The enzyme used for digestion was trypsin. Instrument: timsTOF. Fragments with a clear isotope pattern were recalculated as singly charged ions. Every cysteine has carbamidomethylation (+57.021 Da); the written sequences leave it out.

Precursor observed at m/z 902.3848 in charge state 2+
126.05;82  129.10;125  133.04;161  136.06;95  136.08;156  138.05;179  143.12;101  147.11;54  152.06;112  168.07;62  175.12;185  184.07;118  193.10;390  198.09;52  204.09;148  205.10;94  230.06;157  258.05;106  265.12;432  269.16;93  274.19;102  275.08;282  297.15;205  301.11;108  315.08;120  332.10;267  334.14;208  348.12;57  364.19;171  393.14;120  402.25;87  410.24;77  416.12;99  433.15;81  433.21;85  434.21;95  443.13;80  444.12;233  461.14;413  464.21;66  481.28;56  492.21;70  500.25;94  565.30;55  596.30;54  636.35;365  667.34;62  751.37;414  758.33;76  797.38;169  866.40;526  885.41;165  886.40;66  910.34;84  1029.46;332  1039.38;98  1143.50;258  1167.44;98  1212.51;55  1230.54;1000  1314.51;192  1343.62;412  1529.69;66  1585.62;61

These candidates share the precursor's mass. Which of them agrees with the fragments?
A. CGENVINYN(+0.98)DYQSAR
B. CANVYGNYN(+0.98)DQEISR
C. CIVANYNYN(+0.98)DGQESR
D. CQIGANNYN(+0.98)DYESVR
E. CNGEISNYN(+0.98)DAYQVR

E (CNGEISNYN(+0.98)DAYQVR). Totals of matched b and y ions: 3 for A, 1 for B, 1 for C, 4 for D and 15 for E.

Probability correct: 0.99
Ion assignments:
1230.54 y10
866.40 y7
751.37 y6
461.14 b4
1343.62 y11
636.35 y5
1029.46 y8
275.08 b2
332.10 b3
1143.50 y9
444.12 b4-NH3
175.12 y1
133.04 a1
136.08 imm. Y
393.14 int. NYN(+0.98)
315.08 b3-NH3
301.11 int. NGE
258.05 b2-NH3
274.19 y2
402.25 y3
433.15 a4
443.13 b4-H2O
1529.69 y13
565.30 y4